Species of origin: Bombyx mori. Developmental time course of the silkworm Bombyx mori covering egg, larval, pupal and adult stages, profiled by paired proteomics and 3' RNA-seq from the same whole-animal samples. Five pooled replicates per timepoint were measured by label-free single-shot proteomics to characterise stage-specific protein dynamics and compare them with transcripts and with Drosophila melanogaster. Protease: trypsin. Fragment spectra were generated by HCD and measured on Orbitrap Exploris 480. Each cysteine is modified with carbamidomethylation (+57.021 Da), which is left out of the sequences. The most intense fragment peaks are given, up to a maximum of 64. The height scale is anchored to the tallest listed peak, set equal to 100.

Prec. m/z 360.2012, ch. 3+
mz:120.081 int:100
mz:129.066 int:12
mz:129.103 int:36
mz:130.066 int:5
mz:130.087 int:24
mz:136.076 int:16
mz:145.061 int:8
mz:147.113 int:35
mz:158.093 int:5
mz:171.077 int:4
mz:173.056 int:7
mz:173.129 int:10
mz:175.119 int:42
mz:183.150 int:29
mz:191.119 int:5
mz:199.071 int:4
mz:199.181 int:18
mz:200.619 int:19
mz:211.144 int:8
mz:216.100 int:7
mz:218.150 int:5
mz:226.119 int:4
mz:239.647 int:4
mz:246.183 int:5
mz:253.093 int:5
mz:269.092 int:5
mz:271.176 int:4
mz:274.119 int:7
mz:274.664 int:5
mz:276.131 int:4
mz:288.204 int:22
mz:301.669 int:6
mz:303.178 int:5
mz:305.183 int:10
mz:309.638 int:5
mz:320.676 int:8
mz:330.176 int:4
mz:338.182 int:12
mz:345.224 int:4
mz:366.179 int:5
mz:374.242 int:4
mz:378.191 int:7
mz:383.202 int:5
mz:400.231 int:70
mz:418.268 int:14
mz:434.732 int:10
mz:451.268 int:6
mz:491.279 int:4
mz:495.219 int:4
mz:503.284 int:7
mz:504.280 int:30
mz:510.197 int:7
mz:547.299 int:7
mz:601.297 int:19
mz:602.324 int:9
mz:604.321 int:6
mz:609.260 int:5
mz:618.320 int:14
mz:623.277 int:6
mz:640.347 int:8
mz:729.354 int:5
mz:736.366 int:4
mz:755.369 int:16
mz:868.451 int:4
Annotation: 147.113: y1, 246.183: y2, 374.242: y3, 503.284: y4, 640.347: y5, 320.676: y5^2, 755.369: y6, 378.191: y6^2, 868.451: y7, 434.732: y7^2, 491.279: y8^2, 211.144: b2, 129.103: y1-H2O, 130.087: y1-NH3, 183.150: a2, 366.179: IDH internal, 495.219: IDHE internal, 510.197: DHEQ internal
Plausible peptides:
1) PIIDHEQVK (99%)
Mods: none
Molecular formula: C48H79N13O15
Error: -0.1 ppm
Explained intensity: 28%
Backbone bonds with an ion: 8 of 8
Precursor neutral mass: 1077.582 Da
Stretches of unproven order: none